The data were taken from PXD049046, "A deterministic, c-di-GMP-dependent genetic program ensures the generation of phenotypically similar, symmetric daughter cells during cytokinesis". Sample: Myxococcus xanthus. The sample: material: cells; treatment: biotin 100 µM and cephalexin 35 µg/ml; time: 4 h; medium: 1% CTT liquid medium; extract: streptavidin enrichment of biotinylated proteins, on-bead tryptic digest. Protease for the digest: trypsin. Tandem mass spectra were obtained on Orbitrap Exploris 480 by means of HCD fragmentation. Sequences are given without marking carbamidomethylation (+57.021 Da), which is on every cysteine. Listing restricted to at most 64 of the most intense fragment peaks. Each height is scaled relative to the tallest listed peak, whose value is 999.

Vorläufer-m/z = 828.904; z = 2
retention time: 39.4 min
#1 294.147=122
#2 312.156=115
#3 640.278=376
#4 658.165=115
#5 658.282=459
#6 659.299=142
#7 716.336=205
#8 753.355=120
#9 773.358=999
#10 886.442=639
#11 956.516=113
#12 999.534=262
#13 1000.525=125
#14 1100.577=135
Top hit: (pyro)-QTVMNTLLGGYFSSR
Confidence: 0.90
Modified residues: cyclisation to pyroglutamate on the N-terminus | Monoisotopic mass: 1655.7977 Da | Backbone bonds with an ion: 6 of 14 | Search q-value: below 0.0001 | Source protein: Insulinase family protein (HNV28_05395, A0A7Y4IF97) | Position in protein: 307-321 | Protein's organism: Myxococcus xanthus | Measured neutral mass: 1655.793 Da | Residues whose order the peaks leave open: Q1-V3, M4-N5, G10-R15
Assigned peaks:
716.336	y6+
773.358	y7+
886.442	y8+
999.534	y9+
1100.577	y10+
312.156	b3+
658.282	b6+
294.147	b3-H2O+
640.278	b6-H2O+
753.355	b7-H2O+